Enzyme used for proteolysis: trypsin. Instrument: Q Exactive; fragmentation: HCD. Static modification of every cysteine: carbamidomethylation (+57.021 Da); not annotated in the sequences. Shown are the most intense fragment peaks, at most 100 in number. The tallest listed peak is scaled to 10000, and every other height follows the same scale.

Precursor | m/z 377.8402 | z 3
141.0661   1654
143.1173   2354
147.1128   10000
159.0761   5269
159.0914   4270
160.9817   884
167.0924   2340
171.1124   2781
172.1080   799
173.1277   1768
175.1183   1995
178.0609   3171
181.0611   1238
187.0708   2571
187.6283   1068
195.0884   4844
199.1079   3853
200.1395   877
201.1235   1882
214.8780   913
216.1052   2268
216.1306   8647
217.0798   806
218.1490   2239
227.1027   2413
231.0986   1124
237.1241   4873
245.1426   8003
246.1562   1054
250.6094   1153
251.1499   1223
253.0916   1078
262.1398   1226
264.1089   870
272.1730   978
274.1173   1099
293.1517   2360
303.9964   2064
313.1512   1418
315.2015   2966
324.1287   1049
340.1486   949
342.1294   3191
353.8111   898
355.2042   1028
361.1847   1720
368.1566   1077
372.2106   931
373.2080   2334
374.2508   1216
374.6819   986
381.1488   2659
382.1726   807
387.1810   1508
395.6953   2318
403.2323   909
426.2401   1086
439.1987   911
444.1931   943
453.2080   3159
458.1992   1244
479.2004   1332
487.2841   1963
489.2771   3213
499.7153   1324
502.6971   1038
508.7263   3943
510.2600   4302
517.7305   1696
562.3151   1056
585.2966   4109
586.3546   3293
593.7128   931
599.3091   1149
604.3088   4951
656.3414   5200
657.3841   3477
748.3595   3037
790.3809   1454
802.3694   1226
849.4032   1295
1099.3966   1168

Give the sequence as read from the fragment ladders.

The neutral mass of the precursor (m/z 377.8402, 3+) is 1130.499 Da.

From the C-terminus, the y series, with water plus one proton (19.018) as its origin:
y1 147.1128: +128.0950 = K
y2 218.1490: +71.0362 = A
y3 374.2508: +156.1018 = R
y4 489.2771: +115.0263 = D
y5 604.3088: +115.0317 = D
y6 790.3809: +186.0721 = W
Step from the final y ion to the whole peptide (MH+): 341.13 = a gap, not read here

b ladder, starting at 1.007 for a proton, read from the N-terminus:
b2 227.1027: +226.0954 = a gap, perhaps E + P
b3 342.1294: +115.0267 = D

Sequence with mass gaps: <226.0954>DWDDRAK.

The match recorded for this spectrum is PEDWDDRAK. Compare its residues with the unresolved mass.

The gap of 226.0954 is PE, calculated 226.095.
Peptide mass: 1130.499 Da (calculated).

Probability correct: 99%
Peak assignments: 147.1128 y1; 245.1426 y4++; 604.3088 y5; 159.0914 imm. W; 508.7263 y8-H2O++; 199.1079 a2; 489.2771 y4; 342.1294 b3; 453.2080 y7++; 227.1027 b2; 395.6953 y6++; 218.1490 y2; 201.1235 y2-NH3; 517.7305 y8++; 387.1810 y6-NH3++; 790.3809 y6; 458.1992 int DDRA; 374.2508 y3; 187.6283 y3++; 200.1395 y2-H2O